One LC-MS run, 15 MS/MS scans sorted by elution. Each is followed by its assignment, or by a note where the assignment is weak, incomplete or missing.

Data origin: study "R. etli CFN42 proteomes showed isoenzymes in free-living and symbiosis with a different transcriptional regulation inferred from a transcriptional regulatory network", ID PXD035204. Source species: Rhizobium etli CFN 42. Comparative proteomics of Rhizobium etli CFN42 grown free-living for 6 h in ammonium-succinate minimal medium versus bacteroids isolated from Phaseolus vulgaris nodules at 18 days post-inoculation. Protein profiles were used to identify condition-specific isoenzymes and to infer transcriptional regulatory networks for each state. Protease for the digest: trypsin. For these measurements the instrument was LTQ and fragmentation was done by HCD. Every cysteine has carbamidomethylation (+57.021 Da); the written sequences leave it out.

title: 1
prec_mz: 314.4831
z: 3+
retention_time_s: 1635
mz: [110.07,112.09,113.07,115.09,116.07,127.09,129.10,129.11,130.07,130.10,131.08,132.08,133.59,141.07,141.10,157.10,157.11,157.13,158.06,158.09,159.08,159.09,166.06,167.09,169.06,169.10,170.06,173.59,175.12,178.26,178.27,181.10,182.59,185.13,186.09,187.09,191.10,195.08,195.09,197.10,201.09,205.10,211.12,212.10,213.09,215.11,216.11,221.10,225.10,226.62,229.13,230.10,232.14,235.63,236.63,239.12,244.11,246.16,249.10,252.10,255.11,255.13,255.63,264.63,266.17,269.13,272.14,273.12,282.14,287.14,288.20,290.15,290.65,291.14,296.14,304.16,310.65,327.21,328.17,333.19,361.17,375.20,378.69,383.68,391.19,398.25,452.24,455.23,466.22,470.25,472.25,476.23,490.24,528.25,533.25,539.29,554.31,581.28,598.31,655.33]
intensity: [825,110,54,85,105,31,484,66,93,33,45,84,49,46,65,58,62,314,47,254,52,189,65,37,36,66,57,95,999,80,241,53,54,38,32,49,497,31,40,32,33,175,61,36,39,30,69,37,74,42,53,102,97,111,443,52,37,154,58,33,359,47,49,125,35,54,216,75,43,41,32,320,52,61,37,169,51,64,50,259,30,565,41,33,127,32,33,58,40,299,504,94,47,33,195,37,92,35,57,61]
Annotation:
* 175.12 = y1+ +R
* 290.15 = y2+ +D
* 476.23 = y3+ +W
* 533.25 = y4+ +G
* 272.14 = b2+ +DR
* 205.10 = b3++ +H
* 466.22 = b4+ +G
* 157.11 = y1-H2O+
* 158.09 = y1-NH3+
* 273.12 = y2-NH3+
* 230.10 = y3-NH3++
* 255.11 = b2-NH3+
* 225.10 = b4-NH3++
* 110.07 = imm H
* 112.09 = imm R-NH3
* 159.09 = imm W
Candidate peptides:
  DRHGWDR (70%)
  another sequence or form (30%)
Likely co-fragmented peptide: ALTGQHTGR (3+, m/z 314.17): b2+ 185.13, y2+ 232.14, y3+ 333.19, y4+ 470.25, y5+ 598.31, y6+ 655.33

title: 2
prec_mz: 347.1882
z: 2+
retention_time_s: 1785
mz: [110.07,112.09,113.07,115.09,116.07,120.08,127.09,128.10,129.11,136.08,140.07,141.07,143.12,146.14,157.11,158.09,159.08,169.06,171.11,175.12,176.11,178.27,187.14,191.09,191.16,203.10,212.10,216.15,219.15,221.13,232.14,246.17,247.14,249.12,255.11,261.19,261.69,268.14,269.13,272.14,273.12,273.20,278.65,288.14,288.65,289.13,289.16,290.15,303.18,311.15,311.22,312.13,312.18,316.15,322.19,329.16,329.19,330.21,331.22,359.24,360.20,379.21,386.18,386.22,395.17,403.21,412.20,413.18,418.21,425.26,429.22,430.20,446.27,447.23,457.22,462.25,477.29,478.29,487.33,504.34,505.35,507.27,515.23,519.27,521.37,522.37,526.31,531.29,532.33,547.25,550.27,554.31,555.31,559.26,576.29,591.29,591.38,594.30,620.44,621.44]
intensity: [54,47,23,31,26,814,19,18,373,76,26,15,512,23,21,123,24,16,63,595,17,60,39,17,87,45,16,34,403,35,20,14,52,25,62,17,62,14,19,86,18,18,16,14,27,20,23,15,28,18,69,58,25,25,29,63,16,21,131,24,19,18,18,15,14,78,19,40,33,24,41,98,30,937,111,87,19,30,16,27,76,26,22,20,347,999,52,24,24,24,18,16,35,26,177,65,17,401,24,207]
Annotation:
* 175.12 = y1+ +R
* 232.14 = y2+ +G
* 289.16 = y3+ +G
* 594.30 = y6+ +ASF
* 171.11 = b2+ +VA
* 157.11 = y1-H2O+
* 158.09 = y1-NH3+
* 272.14 = y3-NH3+
* 576.29 = y6-H2O+
* 288.65 = y6-H2O++
* 143.12 = a2+
* 112.09 = imm R-NH3
* 120.08 = imm F
Candidate peptides:
  VASFGGR (35%)
  another sequence or form (65%)

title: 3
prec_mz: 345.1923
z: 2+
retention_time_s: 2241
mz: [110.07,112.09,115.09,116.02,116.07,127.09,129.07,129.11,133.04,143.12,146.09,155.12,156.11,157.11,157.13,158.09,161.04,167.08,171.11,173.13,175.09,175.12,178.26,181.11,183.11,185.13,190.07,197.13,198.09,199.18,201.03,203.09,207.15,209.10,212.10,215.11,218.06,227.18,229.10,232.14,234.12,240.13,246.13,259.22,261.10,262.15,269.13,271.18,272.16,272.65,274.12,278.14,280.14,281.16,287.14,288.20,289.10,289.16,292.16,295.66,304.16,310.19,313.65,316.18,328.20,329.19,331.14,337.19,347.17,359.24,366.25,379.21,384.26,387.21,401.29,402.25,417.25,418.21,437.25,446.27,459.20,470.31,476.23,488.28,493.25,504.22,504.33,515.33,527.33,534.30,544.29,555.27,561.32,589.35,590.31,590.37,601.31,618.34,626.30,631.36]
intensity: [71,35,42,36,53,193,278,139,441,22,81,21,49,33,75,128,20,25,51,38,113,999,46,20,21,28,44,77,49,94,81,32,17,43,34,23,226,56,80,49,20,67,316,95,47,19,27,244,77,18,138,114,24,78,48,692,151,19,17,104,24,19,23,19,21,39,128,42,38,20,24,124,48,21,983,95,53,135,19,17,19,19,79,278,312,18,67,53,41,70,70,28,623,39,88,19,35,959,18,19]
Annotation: none made
Candidate peptides: none found

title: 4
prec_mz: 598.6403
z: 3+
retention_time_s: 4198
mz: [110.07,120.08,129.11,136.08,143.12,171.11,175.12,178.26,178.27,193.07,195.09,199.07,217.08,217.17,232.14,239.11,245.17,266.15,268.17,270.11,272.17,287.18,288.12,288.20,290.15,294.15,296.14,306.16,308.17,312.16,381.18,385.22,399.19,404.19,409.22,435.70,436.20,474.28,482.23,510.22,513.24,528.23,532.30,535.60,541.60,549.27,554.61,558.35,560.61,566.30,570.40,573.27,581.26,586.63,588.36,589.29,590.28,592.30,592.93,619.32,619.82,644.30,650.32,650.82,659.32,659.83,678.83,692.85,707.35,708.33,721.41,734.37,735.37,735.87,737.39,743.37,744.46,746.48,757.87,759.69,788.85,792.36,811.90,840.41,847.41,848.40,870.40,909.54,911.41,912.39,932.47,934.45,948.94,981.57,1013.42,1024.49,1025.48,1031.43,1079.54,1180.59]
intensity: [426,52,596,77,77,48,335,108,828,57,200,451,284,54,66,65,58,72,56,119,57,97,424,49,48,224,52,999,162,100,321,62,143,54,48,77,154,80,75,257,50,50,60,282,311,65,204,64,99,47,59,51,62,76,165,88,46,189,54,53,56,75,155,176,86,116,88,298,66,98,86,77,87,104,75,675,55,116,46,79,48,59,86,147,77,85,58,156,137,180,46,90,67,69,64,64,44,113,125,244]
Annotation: none made
Candidate peptides: no peptide assigned

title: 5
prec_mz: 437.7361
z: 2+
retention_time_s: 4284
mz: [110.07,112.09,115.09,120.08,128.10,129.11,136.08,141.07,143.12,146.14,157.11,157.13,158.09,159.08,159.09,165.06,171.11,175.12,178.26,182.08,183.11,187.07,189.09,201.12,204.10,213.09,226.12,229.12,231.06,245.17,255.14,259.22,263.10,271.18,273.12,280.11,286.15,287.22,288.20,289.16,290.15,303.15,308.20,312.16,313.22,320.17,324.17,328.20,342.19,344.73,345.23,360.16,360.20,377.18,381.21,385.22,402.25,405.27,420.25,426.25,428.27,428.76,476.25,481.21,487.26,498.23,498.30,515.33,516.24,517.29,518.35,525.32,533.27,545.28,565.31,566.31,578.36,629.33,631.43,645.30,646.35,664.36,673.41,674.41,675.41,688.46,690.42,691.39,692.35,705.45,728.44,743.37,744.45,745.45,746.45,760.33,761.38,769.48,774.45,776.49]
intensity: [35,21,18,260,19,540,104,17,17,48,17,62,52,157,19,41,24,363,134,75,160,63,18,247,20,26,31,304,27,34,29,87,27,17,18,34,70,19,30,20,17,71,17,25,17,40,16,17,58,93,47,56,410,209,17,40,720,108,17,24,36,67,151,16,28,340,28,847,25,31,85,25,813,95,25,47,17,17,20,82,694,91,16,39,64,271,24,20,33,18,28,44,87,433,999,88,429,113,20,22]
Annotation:
* 175.12 = y1+ +R
* 290.15 = y2+ +D
* 377.18 = y3+ +S
* 476.25 = y4+ +V
* 533.27 = y5+ +G
* 646.35 = y6+ +L
* 761.38 = y7+ +D
* 229.12 = b2+ +LD
* 157.11 = y1-H2O+
* 158.09 = y1-NH3+
* 273.12 = y2-NH3+
* 516.24 = y5-NH3+
* 629.33 = y6-NH3+
* 743.37 = y7-H2O+
* 381.21 = b4-H2O+
* 201.12 = a2+
* 112.09 = imm R-NH3
Candidate peptides:
  LDLGVSDR (99%)
Precursor error: +2.3 ppm
Explained intensity: 29%

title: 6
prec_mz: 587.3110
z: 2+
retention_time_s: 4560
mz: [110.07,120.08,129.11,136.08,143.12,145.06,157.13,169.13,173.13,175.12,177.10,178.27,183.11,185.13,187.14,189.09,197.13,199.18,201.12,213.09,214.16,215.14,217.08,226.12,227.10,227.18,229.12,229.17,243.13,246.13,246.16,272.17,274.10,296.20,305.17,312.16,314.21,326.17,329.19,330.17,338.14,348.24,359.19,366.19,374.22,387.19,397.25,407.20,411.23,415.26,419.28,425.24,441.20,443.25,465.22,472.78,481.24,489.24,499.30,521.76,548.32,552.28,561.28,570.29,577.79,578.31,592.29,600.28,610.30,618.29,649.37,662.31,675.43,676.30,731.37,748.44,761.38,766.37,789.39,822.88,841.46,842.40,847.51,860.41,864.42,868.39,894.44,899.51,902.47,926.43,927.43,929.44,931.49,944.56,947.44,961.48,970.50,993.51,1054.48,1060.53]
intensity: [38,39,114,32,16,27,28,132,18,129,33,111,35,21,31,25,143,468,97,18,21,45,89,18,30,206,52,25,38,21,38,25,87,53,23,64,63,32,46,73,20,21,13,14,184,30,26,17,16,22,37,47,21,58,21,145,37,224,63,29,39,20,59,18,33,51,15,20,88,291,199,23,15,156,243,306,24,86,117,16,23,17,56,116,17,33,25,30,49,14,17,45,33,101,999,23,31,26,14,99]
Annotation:
* 175.12 = y1+ +R
* 246.16 = y2+ +A
* 489.24 = y4+ +NE
* 618.29 = y5+ +E
* 731.37 = y6+ +L
* 366.19 = y6++
* 860.41 = y7+ +E
* 947.44 = y8+ +S
* 1060.53 = y9+ +L
* 227.18 = b2+ +IL
* 314.21 = b3+ +S
* 443.25 = b4+ +E
* 600.28 = y5-H2O+
* 842.40 = y7-H2O+
* 929.44 = y8-H2O+
* 465.22 = y8-H2O++
* 521.76 = y9-H2O++
* 296.20 = b3-H2O+
* 425.24 = b4-H2O+
* 199.18 = a2+
* 415.26 = a4+
* 578.31 = parent-H2O++
* 173.13 = internal LS-CO
* 183.11 = internal LS-H2O
* 189.09 = internal SE-CO
* 201.12 = internal LS
* 215.14 = internal EL-CO
* 217.08 = internal SE
* 243.13 = internal EL
* 312.16 = internal LSE-H2O
* 330.17 = internal LSE
Candidate peptides:
  ILSELENEAR (75%)
  another sequence or form (25%)

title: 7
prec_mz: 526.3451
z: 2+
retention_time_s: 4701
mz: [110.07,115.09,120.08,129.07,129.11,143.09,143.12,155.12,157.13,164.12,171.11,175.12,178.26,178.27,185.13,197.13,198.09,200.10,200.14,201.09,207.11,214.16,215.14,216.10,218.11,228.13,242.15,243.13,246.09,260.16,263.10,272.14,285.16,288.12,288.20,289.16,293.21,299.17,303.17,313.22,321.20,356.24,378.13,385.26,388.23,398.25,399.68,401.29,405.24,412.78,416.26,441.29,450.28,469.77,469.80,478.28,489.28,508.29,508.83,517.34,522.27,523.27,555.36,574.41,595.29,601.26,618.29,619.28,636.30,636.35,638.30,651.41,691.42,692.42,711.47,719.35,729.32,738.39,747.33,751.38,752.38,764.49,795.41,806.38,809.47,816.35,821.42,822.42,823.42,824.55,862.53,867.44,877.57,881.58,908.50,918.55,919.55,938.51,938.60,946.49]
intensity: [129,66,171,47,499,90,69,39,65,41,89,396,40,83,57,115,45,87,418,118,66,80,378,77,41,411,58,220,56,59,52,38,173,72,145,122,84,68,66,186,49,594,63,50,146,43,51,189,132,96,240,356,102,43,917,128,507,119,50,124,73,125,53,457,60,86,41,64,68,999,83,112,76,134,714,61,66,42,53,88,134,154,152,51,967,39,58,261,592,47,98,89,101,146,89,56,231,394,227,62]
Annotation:
* 175.12 = y1+ +R
* 288.20 = y2+ +L
* 401.29 = y3+ +I
* 242.15 = b2+ +QI
* 398.25 = b3+ +R
* 651.41 = b5+ +RP
* 764.49 = b6+ +I
* 877.57 = b7+ +L
* 214.16 = a2+
* 517.34 = parent-H2O++
Candidate peptides:
  QIRRPILR (50%)
  another sequence or form (50%)

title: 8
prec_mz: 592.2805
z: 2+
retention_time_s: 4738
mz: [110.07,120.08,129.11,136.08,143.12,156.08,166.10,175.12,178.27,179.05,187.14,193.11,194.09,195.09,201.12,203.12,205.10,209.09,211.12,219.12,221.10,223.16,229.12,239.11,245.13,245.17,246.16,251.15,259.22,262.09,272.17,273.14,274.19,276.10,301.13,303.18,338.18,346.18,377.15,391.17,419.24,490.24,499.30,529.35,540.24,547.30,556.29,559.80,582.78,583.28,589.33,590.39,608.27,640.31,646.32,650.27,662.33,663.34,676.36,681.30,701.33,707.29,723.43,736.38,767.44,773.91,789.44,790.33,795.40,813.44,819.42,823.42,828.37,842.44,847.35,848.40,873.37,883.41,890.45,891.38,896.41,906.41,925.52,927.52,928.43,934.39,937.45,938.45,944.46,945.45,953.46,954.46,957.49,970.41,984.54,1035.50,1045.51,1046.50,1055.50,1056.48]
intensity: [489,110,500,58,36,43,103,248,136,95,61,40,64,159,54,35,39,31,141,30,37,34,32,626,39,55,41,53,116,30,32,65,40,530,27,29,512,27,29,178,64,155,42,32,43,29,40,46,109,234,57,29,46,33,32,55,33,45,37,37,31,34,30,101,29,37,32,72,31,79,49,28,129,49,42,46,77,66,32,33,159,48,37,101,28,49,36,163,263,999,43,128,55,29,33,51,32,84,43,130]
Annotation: none made
Candidate peptides: no reliable match

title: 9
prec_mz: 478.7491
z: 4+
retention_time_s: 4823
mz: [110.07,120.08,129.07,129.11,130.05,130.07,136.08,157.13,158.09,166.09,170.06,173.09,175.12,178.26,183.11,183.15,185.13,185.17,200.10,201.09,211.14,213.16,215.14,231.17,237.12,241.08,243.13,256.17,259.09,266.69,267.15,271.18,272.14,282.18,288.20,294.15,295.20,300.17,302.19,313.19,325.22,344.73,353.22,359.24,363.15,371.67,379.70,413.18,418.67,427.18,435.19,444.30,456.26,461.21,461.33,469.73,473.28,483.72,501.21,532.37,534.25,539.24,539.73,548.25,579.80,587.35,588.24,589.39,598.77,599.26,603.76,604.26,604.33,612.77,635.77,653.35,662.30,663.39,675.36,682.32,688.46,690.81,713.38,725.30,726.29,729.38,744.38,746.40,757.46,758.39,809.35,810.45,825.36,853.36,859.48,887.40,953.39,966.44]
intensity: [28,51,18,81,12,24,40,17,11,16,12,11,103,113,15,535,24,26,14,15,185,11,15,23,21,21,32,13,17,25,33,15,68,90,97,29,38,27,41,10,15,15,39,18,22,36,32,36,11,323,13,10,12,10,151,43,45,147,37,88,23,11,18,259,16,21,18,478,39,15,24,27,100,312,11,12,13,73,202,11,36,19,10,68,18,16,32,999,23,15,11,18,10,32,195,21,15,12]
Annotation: none made
Candidate peptides: no reliable match

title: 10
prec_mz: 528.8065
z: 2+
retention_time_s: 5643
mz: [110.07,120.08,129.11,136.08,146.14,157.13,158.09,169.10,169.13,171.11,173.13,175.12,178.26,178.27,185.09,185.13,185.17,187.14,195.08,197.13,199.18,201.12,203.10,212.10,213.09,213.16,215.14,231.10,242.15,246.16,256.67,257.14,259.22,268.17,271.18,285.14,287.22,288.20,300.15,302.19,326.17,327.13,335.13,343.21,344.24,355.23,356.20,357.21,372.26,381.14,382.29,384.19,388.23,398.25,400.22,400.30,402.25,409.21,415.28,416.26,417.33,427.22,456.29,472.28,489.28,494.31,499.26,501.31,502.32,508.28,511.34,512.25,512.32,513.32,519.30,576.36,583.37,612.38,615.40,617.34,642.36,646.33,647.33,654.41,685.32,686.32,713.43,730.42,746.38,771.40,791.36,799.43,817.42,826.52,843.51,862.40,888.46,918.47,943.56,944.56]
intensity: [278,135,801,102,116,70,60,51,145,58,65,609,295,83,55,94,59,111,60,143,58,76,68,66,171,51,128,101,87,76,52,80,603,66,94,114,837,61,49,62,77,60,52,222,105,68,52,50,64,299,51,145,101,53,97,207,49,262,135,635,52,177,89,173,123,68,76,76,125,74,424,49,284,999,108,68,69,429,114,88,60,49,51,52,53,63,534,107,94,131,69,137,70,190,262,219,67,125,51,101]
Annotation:
* 175.12 = y1+ +R
* 246.16 = y2+ +A
* 343.21 = y3+ +P
* 456.29 = y4+ +L
* 513.32 = y5+ +G
* 612.38 = y6+ +V
* 713.43 = y7+ +T
* 826.52 = y8+ +L
* 231.10 = b2+ +ET
* 158.09 = y1-NH3+
* 213.09 = b2-H2O+
* 326.17 = b3-H2O+
* 427.22 = b4-H2O+
* 203.10 = a2+
* 268.17 = internal GLP
Candidate peptides:
  ETLTVGLPAR (99%)
Precursor error: +0.9 ppm
Explained intensity: 25%

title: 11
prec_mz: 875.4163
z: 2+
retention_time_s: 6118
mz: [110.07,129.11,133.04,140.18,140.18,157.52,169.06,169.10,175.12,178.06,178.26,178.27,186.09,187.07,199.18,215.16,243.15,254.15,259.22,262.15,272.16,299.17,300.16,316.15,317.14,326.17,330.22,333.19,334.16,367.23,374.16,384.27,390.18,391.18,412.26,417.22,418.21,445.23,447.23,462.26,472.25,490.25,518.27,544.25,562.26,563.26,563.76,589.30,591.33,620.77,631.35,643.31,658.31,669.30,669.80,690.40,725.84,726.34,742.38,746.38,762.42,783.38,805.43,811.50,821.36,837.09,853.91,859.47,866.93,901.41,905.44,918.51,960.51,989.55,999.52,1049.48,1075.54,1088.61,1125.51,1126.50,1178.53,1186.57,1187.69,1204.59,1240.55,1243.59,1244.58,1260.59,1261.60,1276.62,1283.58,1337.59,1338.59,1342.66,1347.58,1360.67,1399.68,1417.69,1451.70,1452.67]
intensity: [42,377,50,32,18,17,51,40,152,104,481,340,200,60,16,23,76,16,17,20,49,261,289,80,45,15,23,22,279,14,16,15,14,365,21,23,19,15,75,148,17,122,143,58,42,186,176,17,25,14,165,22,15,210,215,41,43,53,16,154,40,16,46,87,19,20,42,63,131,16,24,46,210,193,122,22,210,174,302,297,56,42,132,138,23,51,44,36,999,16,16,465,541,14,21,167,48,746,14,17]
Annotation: none made
Candidate peptides: unassigned

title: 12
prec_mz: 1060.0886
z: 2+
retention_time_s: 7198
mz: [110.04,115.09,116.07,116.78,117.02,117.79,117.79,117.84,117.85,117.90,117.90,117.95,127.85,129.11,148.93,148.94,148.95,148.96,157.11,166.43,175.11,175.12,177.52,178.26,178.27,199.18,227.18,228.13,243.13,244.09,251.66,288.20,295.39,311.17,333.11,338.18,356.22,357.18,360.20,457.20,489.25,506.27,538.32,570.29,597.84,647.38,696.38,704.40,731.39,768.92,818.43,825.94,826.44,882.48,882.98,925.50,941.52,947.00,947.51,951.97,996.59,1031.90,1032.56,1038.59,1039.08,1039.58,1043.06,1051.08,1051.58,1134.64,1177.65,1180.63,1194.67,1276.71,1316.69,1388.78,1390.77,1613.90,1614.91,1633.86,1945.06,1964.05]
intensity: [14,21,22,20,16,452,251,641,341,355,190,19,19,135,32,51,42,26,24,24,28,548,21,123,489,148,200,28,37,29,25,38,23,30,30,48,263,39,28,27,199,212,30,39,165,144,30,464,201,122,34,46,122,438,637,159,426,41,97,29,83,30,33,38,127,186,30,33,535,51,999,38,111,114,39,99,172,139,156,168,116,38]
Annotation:
* 175.12 = y1+ +R
* 338.18 = y2+ +Y
* 506.27 = y4+ +PA
* 731.39 = y6+ +PQ
* 941.52 = y8+ +PL
* 1194.67 = y10+ +PR
* 597.84 = y10++
* 647.38 = y11++ +V
* 704.40 = y12++ +N
* 768.92 = y13++ +E
* 825.94 = y14++ +N
* 882.48 = y15++ +I
* 947.00 = y16++ +E
* 227.18 = b2+ +IL
* 356.22 = b3+ +E
* 826.44 = b7+
* 925.50 = b8+ +V
* 1388.78 = b12+
* 1613.90 = b14+ +PQ
* 1945.06 = b17+ +PAY
* 157.11 = y1-H2O+
* 489.25 = y4-NH3+
* 1177.65 = y10-NH3+
* 1276.71 = y11-NH3+
* 1390.77 = y12-NH3+
* 1633.86 = y14-NH3+
* 882.98 = b16-NH3++
* 199.18 = a2+
* 1051.08 = parent-H2O++
* 1051.58 = parent-NH3++
* 228.13 = internal IN
* 243.13 = internal LE
* 244.09 = internal NE
* 311.17 = internal NVP
* 357.18 = internal EIN
* 457.20 = internal NENV
* 1614.91 = b14+ isotope
Candidate peptides:
  ILEINENVPRPLPQPAYR (99%)
Precursor error: +1.9 ppm
Explained intensity: 63%

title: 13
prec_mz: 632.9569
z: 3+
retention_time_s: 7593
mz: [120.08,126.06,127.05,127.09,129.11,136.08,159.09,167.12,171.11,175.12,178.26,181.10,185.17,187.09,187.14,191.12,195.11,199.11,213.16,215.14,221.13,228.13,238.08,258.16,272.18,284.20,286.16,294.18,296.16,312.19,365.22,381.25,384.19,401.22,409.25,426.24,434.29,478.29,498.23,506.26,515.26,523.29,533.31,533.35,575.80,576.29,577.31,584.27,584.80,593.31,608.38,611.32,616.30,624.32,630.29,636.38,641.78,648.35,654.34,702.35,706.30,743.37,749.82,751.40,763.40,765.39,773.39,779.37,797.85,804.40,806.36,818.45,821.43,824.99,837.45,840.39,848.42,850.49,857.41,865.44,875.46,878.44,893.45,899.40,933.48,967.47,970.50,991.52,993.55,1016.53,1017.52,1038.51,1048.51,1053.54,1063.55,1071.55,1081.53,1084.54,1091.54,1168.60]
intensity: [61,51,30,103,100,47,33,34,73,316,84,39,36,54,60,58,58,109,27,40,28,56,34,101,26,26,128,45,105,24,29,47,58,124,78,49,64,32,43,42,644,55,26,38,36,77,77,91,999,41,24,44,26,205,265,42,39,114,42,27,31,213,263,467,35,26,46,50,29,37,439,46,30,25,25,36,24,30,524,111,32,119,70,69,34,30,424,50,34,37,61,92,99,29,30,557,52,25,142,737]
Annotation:
* 175.12 = y1+ +R
* 478.29 = y3+ +FR
* 593.31 = y4+ +D
* 821.43 = y6+ +LD
* 584.27 = y9++ +ACD
* 641.78 = y10++ +D
* 706.30 = y11++ +E
* 749.82 = y12++ +S
* 806.36 = y13++ +L
* 899.40 = y14++ +W
* 286.16 = b2+ +VW
* 576.29 = y4-NH3+
* 804.40 = y6-NH3+
* 797.85 = y13-NH3++
* 258.16 = a2+
* 120.08 = imm F
* 159.09 = imm W
Candidate peptides:
  VWLSEDACDLDDFRR (99%)
Precursor error: +0.9 ppm
Explained intensity: 17%

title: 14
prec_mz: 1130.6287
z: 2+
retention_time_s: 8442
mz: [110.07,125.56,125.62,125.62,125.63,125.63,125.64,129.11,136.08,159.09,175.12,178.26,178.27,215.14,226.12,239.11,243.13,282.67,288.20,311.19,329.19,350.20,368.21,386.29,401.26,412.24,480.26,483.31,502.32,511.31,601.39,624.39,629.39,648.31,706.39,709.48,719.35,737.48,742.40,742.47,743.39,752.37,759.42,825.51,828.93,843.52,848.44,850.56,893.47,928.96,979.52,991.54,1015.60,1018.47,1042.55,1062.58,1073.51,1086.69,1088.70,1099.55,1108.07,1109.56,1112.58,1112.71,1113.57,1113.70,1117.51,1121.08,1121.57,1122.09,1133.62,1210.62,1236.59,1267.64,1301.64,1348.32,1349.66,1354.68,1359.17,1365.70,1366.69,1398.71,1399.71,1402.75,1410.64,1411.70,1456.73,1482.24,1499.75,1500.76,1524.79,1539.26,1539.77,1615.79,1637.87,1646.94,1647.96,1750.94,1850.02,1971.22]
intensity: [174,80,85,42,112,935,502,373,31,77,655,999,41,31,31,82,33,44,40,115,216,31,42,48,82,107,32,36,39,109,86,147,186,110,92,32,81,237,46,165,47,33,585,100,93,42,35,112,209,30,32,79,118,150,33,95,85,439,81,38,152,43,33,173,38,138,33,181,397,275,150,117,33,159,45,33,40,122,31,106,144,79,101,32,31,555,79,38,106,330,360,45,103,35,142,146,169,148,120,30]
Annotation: none made
Candidate peptides: unknown

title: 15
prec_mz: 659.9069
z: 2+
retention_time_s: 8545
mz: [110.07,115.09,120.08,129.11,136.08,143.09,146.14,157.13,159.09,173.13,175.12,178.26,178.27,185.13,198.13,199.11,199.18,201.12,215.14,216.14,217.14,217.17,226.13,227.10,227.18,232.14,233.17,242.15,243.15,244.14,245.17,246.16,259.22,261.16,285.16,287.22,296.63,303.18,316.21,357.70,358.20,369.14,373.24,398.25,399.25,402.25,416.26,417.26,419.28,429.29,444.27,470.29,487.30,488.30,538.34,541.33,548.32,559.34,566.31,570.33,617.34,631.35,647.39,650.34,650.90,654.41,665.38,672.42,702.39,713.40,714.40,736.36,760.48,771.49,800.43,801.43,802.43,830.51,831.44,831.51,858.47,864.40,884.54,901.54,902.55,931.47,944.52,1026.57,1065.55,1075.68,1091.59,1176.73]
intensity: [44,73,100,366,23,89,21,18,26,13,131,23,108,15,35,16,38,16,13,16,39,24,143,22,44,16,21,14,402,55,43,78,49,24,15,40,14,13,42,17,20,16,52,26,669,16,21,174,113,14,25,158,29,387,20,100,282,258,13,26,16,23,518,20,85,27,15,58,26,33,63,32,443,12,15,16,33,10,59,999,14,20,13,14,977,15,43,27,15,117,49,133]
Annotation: none made
Candidate peptides: none found